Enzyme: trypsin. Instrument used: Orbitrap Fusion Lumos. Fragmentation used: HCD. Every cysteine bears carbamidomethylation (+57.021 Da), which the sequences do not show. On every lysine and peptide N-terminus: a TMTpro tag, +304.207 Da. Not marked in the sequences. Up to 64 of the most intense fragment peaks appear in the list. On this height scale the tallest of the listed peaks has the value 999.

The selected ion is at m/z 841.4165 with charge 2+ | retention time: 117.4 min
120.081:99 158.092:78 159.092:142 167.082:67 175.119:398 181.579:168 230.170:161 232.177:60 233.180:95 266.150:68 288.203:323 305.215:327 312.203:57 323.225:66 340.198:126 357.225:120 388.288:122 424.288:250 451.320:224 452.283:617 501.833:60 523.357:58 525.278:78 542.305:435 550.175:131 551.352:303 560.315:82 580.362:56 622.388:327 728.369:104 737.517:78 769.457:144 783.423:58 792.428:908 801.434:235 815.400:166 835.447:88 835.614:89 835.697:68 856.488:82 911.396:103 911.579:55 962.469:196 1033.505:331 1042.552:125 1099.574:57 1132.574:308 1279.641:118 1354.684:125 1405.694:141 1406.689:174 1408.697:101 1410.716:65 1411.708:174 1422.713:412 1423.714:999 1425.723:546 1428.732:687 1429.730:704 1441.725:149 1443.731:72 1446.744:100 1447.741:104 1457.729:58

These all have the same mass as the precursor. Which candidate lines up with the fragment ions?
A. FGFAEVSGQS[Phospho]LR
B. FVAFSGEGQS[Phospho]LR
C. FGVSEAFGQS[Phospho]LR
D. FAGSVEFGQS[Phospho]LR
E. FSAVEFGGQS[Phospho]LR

B, i.e. FVAFSGEGQS[Phospho]LR.

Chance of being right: 0.99
Peak labels:
| m/z | ion |
|---|---|
| 175.119 | y1 |
| 288.203 | y2 |
| 452.283 | b1 |
| 551.352 | b2 |
| 622.388 | b3 |
| 769.457 | b4 |
| 856.488 | b5 |
| 1042.552 | b7 |
| 1099.574 | b8 |
| 158.092 | y1-NH3 |
| 357.225 | y3-H3PO4 |
| 542.305 | y5-H3PO4 |
| 728.369 | y7-H3PO4 |
| 815.400 | y8-H3PO4 |
| 962.469 | y9-H3PO4 |
| 1033.505 | y10-H3PO4 |
| 1132.574 | y11-H3PO4 |
| 424.288 | a1 |
| 523.357 | a2 |
| 792.428 | parent-H3PO4++ |
| 120.081 | imm. F |
| 305.215 | intact tag |